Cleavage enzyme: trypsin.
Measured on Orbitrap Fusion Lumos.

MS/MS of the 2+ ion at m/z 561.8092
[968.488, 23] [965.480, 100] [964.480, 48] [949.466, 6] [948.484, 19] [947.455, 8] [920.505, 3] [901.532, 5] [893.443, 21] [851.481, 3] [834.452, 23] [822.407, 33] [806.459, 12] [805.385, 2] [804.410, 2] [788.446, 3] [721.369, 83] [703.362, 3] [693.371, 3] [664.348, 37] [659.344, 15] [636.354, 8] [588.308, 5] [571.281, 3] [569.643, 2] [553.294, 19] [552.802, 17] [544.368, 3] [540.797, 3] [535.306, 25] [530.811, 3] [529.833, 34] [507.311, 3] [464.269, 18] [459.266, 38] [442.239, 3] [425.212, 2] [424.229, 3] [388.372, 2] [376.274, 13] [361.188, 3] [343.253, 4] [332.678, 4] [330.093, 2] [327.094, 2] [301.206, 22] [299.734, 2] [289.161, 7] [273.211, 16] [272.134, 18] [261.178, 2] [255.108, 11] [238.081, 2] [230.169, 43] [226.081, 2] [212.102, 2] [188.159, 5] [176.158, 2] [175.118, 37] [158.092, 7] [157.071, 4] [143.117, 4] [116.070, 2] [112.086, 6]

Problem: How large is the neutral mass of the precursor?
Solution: From (m/z − 1.00728) × 2 we get 1121.604 Da.

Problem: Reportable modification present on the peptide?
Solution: Yes. Reportable: a TMT 6/10/11-plex tag on the N-terminus.

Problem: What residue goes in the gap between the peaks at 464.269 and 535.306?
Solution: The peaks are 71.037 apart, matching alanine (A) with residue mass 71.037.

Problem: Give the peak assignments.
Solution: 175.118 = y1; 289.161 = y2; 459.266 = y4; 588.308 = y5; 659.344 = y6; 822.407 = y7; 301.206 = b1; 464.269 = b2; 535.306 = b3; 664.348 = b4; 721.369 = b5; 834.452 = b6; 158.092 = y1-NH3; 272.134 = y2-NH3; 442.239 = y4-NH3; 571.281 = y5-NH3; 805.385 = y7-NH3; 703.362 = b5-H2O; 273.211 = a1; 507.311 = a3; 636.354 = a4; 693.371 = a5; 806.459 = a6; 552.802 = prec-H2O(2+); 553.294 = prec-NH3(2+); 112.086 = R-NH3 immonium; 230.169 = tag ion

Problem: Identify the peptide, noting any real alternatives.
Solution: (tmt)-AYAEGINR
Chance of being right: 0.99

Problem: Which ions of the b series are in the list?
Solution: b1, b2, b3, b4, b5 and b6.

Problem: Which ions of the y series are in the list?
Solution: y1, y2, y4, y5, y6 and y7.